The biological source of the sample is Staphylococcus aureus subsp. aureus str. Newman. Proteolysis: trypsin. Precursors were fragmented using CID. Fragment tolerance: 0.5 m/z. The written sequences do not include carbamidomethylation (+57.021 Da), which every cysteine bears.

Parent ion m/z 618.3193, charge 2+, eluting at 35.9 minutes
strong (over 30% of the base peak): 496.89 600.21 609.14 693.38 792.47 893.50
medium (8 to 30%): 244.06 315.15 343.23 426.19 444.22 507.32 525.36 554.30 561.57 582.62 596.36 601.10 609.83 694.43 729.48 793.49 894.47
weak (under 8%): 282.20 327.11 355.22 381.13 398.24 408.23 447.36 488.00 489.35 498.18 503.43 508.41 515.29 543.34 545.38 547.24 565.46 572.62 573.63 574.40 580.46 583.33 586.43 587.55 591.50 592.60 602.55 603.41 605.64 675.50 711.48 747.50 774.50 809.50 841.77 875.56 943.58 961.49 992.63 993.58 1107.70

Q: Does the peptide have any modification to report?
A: No modifications to list.

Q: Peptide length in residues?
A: Peptide length = 12 residues.

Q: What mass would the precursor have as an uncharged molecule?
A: Taking the proton mass 1.00728 off the m/z and then multiplying by 2 gives 1234.624 Da.

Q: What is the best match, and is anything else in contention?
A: AGDVTVADTMKK [firm, 99%]

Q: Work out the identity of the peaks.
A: 244.06: b3+, 315.15: a4+, 343.23: b4+, 426.19: b5-H2O+, 444.22: b5+, 447.36: y8++, 489.35: y4-H2O+, 496.89: y9++, 507.32: y4+, 508.41: y4+ isotope, 515.29: a6+, 525.36: b6-H2O+, 543.34: b6+, 554.30: y10++, 596.36: b7-H2O+, 609.14: p-H2O++, 693.38: y6+, 694.43: y6+ isotope, 729.48: b8+, 774.50: y7-H2O+, 792.47: y7+, 793.49: y7+ isotope, 875.56: y8-H2O+, 893.50: y8+, 894.47: y8+ isotope, 961.49: b10+, 992.63: y9+, 993.58: y9+ isotope, 1107.70: y10+

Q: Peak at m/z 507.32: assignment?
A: That's y4+ at m/z 507.32, in other words the last 4 residues (TMKK), charge 1+.

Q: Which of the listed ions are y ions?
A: y4, y6, y7, y8, y9 and y10.

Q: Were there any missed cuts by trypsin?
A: Missed cleavage count: 1; located after K11.